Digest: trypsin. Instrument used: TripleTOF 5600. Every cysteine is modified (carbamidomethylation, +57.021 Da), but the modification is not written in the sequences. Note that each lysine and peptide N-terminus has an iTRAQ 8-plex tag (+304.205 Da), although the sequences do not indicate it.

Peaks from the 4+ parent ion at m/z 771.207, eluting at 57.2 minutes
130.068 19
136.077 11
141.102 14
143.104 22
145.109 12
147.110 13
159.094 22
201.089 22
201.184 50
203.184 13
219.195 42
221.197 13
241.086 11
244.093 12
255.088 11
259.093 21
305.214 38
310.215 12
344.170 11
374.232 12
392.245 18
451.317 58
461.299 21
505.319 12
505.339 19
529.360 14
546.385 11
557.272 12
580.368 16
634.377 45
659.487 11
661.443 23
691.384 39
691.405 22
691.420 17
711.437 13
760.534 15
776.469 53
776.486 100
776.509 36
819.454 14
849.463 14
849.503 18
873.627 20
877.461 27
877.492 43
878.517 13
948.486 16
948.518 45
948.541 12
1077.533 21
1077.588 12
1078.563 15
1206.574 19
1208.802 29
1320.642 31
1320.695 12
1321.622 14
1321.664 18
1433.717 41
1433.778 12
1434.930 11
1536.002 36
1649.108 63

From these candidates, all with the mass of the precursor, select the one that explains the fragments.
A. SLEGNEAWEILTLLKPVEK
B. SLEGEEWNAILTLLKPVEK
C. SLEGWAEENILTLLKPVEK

Answer: C
Matched b and y ions per candidate: 14 for A, 14 for B and 18 for C.

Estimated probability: 0.99
Marked peaks: 159.094 [immonium W] | 201.089 [AE internal] | 244.093 [EN internal] | 259.093 [EE internal] | 305.214 [whole tag] | 392.245 [b1] | 451.317 [y1] | 505.319 [b2] | 580.368 [y2] | 634.377 [b3] | 661.443 [y6²⁺] | 691.384 [b4] | 776.486 [y4] | 877.461 [b5] | 948.518 [b6] | 1077.533 [b7] | 1206.574 [b8] | 1208.802 [y5] | 1320.642 [b9] | 1433.717 [b10] | 1434.930 [y7] | 1536.002 [y8] | 1649.108 [y9]